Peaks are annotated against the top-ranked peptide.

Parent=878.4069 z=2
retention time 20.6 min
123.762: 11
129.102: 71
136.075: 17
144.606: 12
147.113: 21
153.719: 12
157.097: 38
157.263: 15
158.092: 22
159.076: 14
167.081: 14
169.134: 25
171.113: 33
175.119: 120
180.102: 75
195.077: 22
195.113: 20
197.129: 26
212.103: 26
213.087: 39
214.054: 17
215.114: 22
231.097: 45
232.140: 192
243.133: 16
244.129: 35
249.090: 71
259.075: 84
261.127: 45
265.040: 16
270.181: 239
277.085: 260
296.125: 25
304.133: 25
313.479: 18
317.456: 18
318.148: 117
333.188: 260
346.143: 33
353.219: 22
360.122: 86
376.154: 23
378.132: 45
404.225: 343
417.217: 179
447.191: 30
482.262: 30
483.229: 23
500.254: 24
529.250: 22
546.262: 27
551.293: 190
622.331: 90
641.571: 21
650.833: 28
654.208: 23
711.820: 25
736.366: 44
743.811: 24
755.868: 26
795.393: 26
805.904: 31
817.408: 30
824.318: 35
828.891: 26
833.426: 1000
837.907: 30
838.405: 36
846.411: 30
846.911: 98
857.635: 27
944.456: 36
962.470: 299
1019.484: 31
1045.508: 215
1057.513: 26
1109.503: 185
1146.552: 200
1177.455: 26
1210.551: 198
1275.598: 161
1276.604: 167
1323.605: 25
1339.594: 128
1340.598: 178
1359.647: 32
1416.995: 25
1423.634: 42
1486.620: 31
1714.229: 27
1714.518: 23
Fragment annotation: y1 +R at 175.119, y2 +G at 232.140, y3 +T at 333.188, y4 +A at 404.225, y5 +F at 551.293, y6 +A at 622.331, y7 +N at 736.366, y8 +P at 833.426, y9 +E at 962.470, y10 +M(ox) at 1109.503, y11 +T at 1210.551, y12 +E at 1339.594, y13 +M(ox) at 1486.620, b2 +VG at 157.097, b3 +I at 270.181, b4 +M(ox) at 417.217, b5 +E at 546.262, b13 at 1423.634, y1-NH3 at 158.092, y2-NH3 at 215.114, y9-H2O at 944.456, y10-CH4SO at 1045.508, y11-CH4SO at 1146.552, y12-CH4SO at 1275.598, b4-CH4SO at 353.219, b5-CH4SO at 482.262, a2 at 129.102, p-CH4SO^2 at 846.411, internal TG at 159.076, internal GI at 171.113, internal PN at 212.103, internal ET-H2O at 213.087, internal ET at 231.097, internal TM(ox) at 249.090, internal M(ox)E-H2O at 259.075, internal IM(ox) at 261.127, internal M(ox)E at 277.085, internal GIM(ox) at 318.148, internal M(ox)ET-H2O at 360.122, internal M(ox)ET at 378.132, internal GIM(ox)E at 447.191, y12-CH4SO M+1 at 1276.604, y12 M+1 at 1340.598
What it could be: {"VGIM(ox)ETM(ox)EPNAFATGR": "99%"}
Mods: oxidation on M4 and oxidation on M7
Monoisotopic mass: 1754.7968 Da
Mass error: +1.4 ppm
Share of listed intensity explained: 82%
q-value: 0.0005
From protein: Protease HtpX homolog (htpX, B5Y7L8)
Location: 97-112
Species: Coprothermobacter proteolyticus
Residues the ladder does not order: V1-G2

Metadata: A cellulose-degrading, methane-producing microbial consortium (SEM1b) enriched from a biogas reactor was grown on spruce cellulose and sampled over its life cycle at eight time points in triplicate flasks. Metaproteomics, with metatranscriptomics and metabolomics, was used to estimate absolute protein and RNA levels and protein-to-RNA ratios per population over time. Recorded for this sample: organism: SEM1b microbial consortium (Ruminiclostridium thermocellum, Coprothermobacter proteolyticus, Methanothermobacter thermautotrophicus and others); material: cells from culture; medium: spruce cellulose medium; time: 13 h. The enzyme used for digestion was trypsin. Instrument and fragmentation method: Q Exactive, HCD.